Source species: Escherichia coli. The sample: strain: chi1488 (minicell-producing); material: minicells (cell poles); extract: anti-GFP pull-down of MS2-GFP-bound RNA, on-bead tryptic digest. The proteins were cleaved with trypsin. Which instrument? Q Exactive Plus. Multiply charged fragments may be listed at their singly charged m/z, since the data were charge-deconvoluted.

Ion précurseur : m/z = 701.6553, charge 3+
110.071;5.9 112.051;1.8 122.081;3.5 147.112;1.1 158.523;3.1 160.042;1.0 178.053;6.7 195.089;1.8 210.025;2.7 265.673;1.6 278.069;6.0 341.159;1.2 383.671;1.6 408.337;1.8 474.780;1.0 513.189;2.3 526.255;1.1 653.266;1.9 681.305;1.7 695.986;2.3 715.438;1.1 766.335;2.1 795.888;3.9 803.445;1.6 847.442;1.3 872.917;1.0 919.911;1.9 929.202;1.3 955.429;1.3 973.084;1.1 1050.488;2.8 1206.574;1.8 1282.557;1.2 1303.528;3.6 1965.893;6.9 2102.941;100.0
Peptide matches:
- HGASC[Carbamidomethyl]PVGMGVSC[Carbamidomethyl]SADRNIK	fairly high, 90%
Calculated mass: 2101.9456 Da; Bonds covered: 9 of 19; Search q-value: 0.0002; Precursor neutral mass: 2101.944 Da; Stretches of unproven order: A3-C5, P6-G8, G10-V11, S12-C13, S14-D16, R17-I19
Assigned peaks:
mz,ion
110.071,immonium H
147.112,y1
195.089,b2
265.673,y4++
383.671,b8++
513.189,b5
695.986,prec-NH3+++
766.335,b8
795.888,y15++
803.445,y7
1050.488,y9
1206.574,y11
1965.893,y19
2102.941,prec